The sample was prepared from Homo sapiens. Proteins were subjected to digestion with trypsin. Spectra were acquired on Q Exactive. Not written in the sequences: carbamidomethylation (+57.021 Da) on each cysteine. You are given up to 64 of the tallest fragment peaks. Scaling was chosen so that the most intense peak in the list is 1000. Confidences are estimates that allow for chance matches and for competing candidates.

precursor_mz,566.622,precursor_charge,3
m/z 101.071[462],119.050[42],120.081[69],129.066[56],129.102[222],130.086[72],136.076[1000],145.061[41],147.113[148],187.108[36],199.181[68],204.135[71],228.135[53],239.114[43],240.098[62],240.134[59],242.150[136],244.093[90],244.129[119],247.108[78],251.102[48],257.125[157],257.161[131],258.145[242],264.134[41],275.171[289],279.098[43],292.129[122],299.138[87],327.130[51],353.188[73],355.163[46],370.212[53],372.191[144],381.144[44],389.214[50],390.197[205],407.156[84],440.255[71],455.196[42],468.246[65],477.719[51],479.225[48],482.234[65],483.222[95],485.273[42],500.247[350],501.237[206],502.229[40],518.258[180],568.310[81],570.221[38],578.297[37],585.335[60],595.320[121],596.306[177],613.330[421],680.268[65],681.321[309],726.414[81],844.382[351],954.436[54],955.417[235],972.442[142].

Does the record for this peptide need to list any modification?
No, none.

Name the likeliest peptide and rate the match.
1. SGVQQLIQYYQDQK 99%

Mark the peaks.
ion	m/z
immonium Q	101.07
y1-H2O	129.10
y1-NH3	130.09
immonium Y	136.08
b2	145.06
y1	147.11
int VQ	228.14
int QL	242.15
int QD	244.09
b3	244.13
int QQ	257.13
y2-H2O	257.16
y2-NH3	258.15
int QY-CO	264.13
y2	275.17
int QY	292.13
b4-NH3	355.16
b4	372.19
y3	390.20
int YQD	407.16
int QYY	455.20
y7-H2O^2	477.72
b5-H2O	482.23
b5-NH3	483.22
b5	500.25
y4	518.26
int YYQD	570.22
a6	585.34
b6-H2O	595.32
b6-NH3	596.31
b6	613.33
y5	681.32
b7	726.41
y6	844.38
y7-H2O	954.44
y7-NH3	955.42
y7	972.44

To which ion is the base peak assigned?
m/z 136.076 is immonium Y: the immonium ion of tyrosine.